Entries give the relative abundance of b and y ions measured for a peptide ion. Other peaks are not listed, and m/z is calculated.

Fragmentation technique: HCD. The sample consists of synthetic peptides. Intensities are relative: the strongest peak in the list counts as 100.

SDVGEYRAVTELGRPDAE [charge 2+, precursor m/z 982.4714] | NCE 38
148.0604(10)[y1] 203.0663(27)[b2] 219.0975(9)[y2] 302.1347(19)[b3] 334.1245(6)[y3]
359.1561(15)[b4] 431.1772(51)[y4] 488.1987(13)[b5] 539.7618(2)[b10 2+] 587.2784(5)[y5]
604.2831(1)[b11 2+] 644.2998(14)[y6] 651.2620(3)[b6] 657.3441(6)[y12 2+] 738.8757(39)[y13 2+]
757.3839(31)[y7] 767.3864(21)[b14 2+] 803.3970(1)[y14 2+] 807.3632(12)[b7] 815.9128(3)[b15 2+]
831.9077(4)[y15 2+] 873.4263(62)[b16 2+] 878.4003(7)[b8] 881.4420(100)[y16 2+] 886.4265(13)[y8]
908.9448(2)[b17 2+] 977.4687(12)[b9] 987.4742(32)[y9] 1086.5426(21)[y10] 1157.5797(32)[y11]
1207.5590(24)[b11] 1320.6431(4)[b12] 1377.6644(7)[b13]

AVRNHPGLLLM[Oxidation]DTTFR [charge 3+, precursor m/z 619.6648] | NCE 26
175.1190(5)[y1] 289.6615(5)[b5 2+] 338.1879(5)[b6 2+] 366.6986(27)[b7 2+] 423.2350(59)[y3]
450.2182(9)[y7 2+] 479.7827(73)[b9 2+] 506.7602(5)[y8 2+] 524.2827(14)[y4] 536.3247(36)[b10 2+]
578.3157(100)[b5] 609.8424(16)[b11 2+] 639.3097(23)[y5] 640.3394(100)[y11 2+] 667.3559(14)[b12 2+]
786.3451(41)[y6] 845.4741(7)[b8] 899.4291(36)[y7] 958.5581(7)[b9] 1012.5132(18)[y8]
1125.5973(5)[y9] 1182.6188(5)[y10]

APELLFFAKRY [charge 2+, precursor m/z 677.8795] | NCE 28
169.0972(20)[b2] 298.1397(45)[b3] 338.1823(10)[y2] 411.2238(46)[b4] 416.2292(7)[y6 2+]
466.2773(14)[y3] 472.7713(6)[y7 2+] 524.3079(29)[b5] 529.3133(17)[y8 2+] 537.3143(19)[y4]
587.3426(29)[b10 2+] 593.8346(13)[y9 2+] 642.3610(100)[y10 2+] 671.3763(15)[b6] 684.3828(46)[y5]
831.4512(80)[y6] 944.5353(52)[y7] 1057.6193(25)[y8] 1186.6619(19)[y9]

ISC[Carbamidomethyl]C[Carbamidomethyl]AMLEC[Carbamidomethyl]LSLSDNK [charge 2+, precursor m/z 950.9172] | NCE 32
147.1128(17)[y1] 201.1234(13)[b2] 261.1557(53)[y2] 361.1540(11)[b3] 376.1827(31)[y3]
463.2147(84)[y4] 521.1847(8)[b4] 576.2988(34)[y5] 663.3308(83)[y6] 723.2623(13)[b6]
776.4149(25)[y7] 836.3463(8)[b7] 936.4455(73)[y8] 1065.4882(94)[y9] 1178.5721(100)[y10]
1309.6127(78)[y11] 1380.6498(49)[y12] 1540.6804(26)[y13] 1700.7111(10)[y14]

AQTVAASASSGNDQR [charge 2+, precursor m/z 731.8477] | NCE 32
175.1190(6)[y1] 200.1030(43)[b2] 301.1506(38)[b3] 303.1775(60)[y2] 400.2191(6)[b4]
418.2045(3)[y3] 471.2562(5)[b5] 532.2474(3)[y4] 542.2933(2)[b6] 589.2689(13)[y5]
629.3253(2)[b7] 676.3009(16)[y6] 763.3329(47)[y7] 834.3701(36)[y8] 921.4020(78)[y9]
992.4391(73)[y10] 1045.4908(6)[b12] 1063.4763(100)[y11] 1162.5447(24)[y12] 1263.5924(30)[y13]

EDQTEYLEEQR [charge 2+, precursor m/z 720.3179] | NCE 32
175.1190(13)[y1] 245.0768(5)[b2] 303.1775(29)[y2] 373.1354(10)[b3] 432.2201(25)[y3]
474.1831(6)[b4] 561.2627(53)[y4] 603.2256(2)[b5] 674.3468(62)[y5] 766.2890(1)[b6]
837.4101(100)[y6] 966.4527(54)[y7] 1067.5004(54)[y8] 1195.5590(5)[y9]

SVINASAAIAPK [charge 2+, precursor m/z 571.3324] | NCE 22
147.1128(1)[y1] 187.1077(55)[b2] 244.1656(21)[y2] 300.1918(25)[b3] 315.2027(29)[y3]
414.2347(10)[b4] 421.7402(2)[y9 2+] 428.2867(5)[y4] 478.2822(100)[y10 2+] 485.2718(16)[b5]
499.3239(8)[y5] 527.8164(2)[y11 2+] 570.3610(15)[y6] 572.3038(3)[b6] 643.3409(1)[b7]
657.3930(50)[y7] 714.3781(4)[b8] 728.4301(37)[y8] 827.4622(7)[b9] 842.4730(83)[y9]
898.4993(5)[b10] 955.5571(56)[y10]

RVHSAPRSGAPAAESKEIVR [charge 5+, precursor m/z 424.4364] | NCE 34
175.1190(35)[y1] 197.1215(12)[b3 2+] 240.6375(6)[b4 2+] 256.1768(14)[b2] 274.1874(14)[y2]
276.1561(3)[b5 2+] 316.8423(2)[b9 3+] 322.7081(4)[y5 2+] 334.8575(2)[y9 3+] 340.5213(10)[b10 3+]
366.2242(13)[y6 2+] 367.2084(3)[y10 3+] 372.8722(2)[b11 3+] 387.2714(34)[y3] 393.2357(8)[b3]
402.7330(2)[b7 2+] 430.7455(3)[y7 2+] 446.2490(1)[b8 2+] 466.2640(11)[y8 2+] 474.7597(13)[b9 2+]
490.9390(2)[y14 3+] 501.7826(16)[y9 2+] 510.2783(100)[b10 2+] 516.3140(68)[y4] 523.2899(6)[y15 3+]
550.3090(5)[y10 2+] 551.3049(4)[b5] 558.8047(2)[b11 2+] 575.9796(3)[y17 3+] 585.8275(6)[y11 2+]
594.3232(41)[b12 2+] 629.8418(16)[b13 2+] 644.4090(10)[y5] 694.3631(6)[b14 2+] 731.4410(16)[y6]
860.4836(6)[y7] 866.4479(2)[b17 2+] 931.5208(4)[y8] 1002.5579(3)[y9]

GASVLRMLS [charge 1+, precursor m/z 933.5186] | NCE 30
315.1663(35)[b4] 428.2504(19)[b5] 506.2755(19)[y4] 584.3515(100)[b6] 715.3920(41)[b7]
828.4760(96)[b8]

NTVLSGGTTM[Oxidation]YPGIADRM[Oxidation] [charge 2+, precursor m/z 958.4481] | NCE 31
216.0979(73)[b2] 315.1663(72)[b3] 322.1544(18)[y2] 428.2504(16)[b4] 437.1813(12)[y3]
508.2184(38)[y4] 515.2824(7)[b5] 629.3253(3)[b7] 678.3239(6)[y6] 775.3767(100)[y7]
938.4400(33)[y8] 1085.4755(12)[y9] 1186.5231(15)[y10] 1287.5708(7)[y11] 1344.5923(12)[y12]
1401.6138(35)[y13] 1488.6458(40)[y14] 1601.7299(17)[y15]

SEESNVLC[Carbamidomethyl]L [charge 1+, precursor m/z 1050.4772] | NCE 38
217.0819(100)[b2] 292.1326(34)[y2] 346.1245(54)[b3] 405.2166(4)[y3] 433.1565(13)[b4]
547.1995(14)[b5] 646.2679(24)[b6]

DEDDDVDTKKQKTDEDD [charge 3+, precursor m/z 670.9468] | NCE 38
134.0448(29)[y1] 245.0768(100)[b2] 249.0717(26)[y2] 360.1038(27)[b3] 378.1143(7)[y3]
475.1307(8)[b4] 489.7224(2)[y8 2+] 493.1413(2)[y4] 553.7698(8)[y9 2+] 590.1577(4)[b5]
594.1890(6)[y5] 604.2937(34)[y10 2+] 661.8071(20)[y11 2+] 711.3414(27)[y12 2+] 722.2839(26)[y6]
759.8495(27)[b13 2+] 768.8549(22)[y13 2+] 817.3630(26)[b14 2+] 826.3683(27)[y14 2+] 850.3425(13)[y7]
883.8818(43)[y15 2+] 939.3978(3)[b16 2+] 978.4374(29)[y8] 1106.5323(10)[y9] 1207.5801(9)[y10]
1322.6071(13)[y11]

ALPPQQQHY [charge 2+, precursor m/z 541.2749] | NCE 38
182.0812(12)[y1] 185.1284(13)[b2] 319.1401(29)[y2] 400.6879(64)[y6 2+] 447.1987(6)[y3]
449.2143(100)[y7 2+] 575.2573(11)[y4] 703.3158(13)[y5] 800.3686(78)[y6] 897.4213(53)[y7]

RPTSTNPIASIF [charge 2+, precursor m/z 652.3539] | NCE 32
166.0863(9)[y1] 279.1703(10)[y2] 329.1694(8)[b6 2+] 377.6957(46)[b7 2+] 434.2378(18)[b8 2+]
469.7563(14)[b9 2+] 513.2723(5)[b10 2+] 543.2885(2)[b5] 657.3315(100)[b6] 754.3842(1)[b7]
867.4683(16)[b8] 938.5054(19)[b9] 1025.5375(28)[b10] 1138.6215(2)[b11]